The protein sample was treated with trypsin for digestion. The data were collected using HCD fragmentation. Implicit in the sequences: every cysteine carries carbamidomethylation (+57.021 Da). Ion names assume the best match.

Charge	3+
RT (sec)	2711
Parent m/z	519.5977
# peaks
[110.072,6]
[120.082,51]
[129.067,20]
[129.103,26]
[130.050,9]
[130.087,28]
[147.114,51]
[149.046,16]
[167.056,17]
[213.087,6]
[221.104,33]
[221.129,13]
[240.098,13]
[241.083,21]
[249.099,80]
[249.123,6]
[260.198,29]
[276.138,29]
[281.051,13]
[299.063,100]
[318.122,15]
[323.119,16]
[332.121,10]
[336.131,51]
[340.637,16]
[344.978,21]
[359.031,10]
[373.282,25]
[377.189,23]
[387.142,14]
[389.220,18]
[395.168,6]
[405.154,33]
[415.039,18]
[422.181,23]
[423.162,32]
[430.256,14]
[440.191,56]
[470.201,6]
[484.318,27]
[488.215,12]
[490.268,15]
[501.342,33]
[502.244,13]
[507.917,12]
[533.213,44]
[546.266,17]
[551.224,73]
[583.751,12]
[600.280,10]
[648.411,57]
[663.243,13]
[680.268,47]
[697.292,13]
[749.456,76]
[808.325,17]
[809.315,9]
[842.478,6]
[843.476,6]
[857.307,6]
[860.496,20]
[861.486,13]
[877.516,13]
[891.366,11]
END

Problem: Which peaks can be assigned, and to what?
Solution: y1 +K at 147.114, y2 +L at 260.198, y3 +L at 373.282, y4 +Q at 501.342, y5 +F at 648.411, y6 +T at 749.456, y7 +Q at 877.516, b2 +(-17.03)-QH at 249.099, b3 +S at 336.131, b4 +S at 423.162, b5 +Q at 551.224, b6 +E at 680.268, b6²⁺ at 340.637, b7 +Q at 808.325, y1-H2O at 129.103, y1-NH3 at 130.087, y4-NH3 at 484.318, y7-NH3 at 860.496, y7-H2O²⁺ at 430.256, b3-H2O at 318.122, b4-H2O at 405.154, b5-H2O at 533.213, b6-NH3 at 663.243, b6-NH3²⁺ at 332.121, b8-H2O at 891.366, b10-H2O²⁺ at 583.751, a2 at 221.104, a4 at 395.168, int TF-CO at 221.129, int TF at 249.123, int FQ at 276.138, int FQL at 389.220, int HSSQ at 440.191, int TFQL at 490.268, imm H at 110.072, imm F at 120.082

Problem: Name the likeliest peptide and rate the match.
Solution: (-17.03)-QHSSQEQTFQLLK (99%)